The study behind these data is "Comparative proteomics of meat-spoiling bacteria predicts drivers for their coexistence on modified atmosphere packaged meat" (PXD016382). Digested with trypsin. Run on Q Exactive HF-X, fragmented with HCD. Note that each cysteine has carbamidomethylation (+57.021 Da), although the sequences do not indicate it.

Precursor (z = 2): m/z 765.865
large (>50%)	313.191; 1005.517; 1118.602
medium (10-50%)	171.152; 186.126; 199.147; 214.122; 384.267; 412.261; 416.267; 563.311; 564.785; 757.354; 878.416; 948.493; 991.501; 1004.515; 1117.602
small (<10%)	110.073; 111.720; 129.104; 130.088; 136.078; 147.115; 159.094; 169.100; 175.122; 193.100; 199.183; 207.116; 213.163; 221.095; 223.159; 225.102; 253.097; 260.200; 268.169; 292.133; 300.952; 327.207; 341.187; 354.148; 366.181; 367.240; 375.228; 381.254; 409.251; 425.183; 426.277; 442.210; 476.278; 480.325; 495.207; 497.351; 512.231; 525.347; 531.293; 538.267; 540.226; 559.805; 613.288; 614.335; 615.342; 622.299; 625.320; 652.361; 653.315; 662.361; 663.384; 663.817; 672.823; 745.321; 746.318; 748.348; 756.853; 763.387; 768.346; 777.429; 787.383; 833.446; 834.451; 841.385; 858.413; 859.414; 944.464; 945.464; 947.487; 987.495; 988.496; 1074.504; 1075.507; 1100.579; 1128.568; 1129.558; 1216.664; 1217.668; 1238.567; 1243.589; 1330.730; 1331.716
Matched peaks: y1 +R at 175.122 | y3 +QL at 416.267 | y4 +D at 531.293 | y6 +TM at 763.387 | y7 +D at 878.416 | y8 +I at 991.501 | y9 +H at 1128.568 | y9²⁺ at 564.785 | y10 +D at 1243.589 | y10²⁺ at 622.299 | y11²⁺ +T at 672.823 | b4 at 540.226 | b5 +I at 653.315 | b6 +D at 768.346 | y10-H2O²⁺ at 613.288 | y11-H2O²⁺ at 663.817 | a4 at 512.231 | a5 at 625.320 | prec-H2O²⁺ at 756.853 | prec-NH3²⁺ at 757.354 | H immonium at 110.073 | W immonium at 159.094
Interpretation: WTDHIDTMDQLR
Probability: 0.99
Runners-up: -
Modified residues: none
Formula: C65H99N19O22S
Intensity explained: 19%
Bond coverage: 9 of 11
Neutral mass: 1529.715 Da
Probably mixed in: VVNVIGNGNVSTDIK, charge 2, m/z 764.93; its peaks: y1 at 147.115 | b2 at 199.147 | y2 at 260.200 | b3 at 313.191 | y3 at 375.228 | b4 at 412.261 | y4 at 476.278 | b5 at 525.347 | y5 at 563.311 | y8 at 833.446 | y9 at 947.487 | y10 at 1004.515 | y11 at 1117.602 | y12 at 1216.664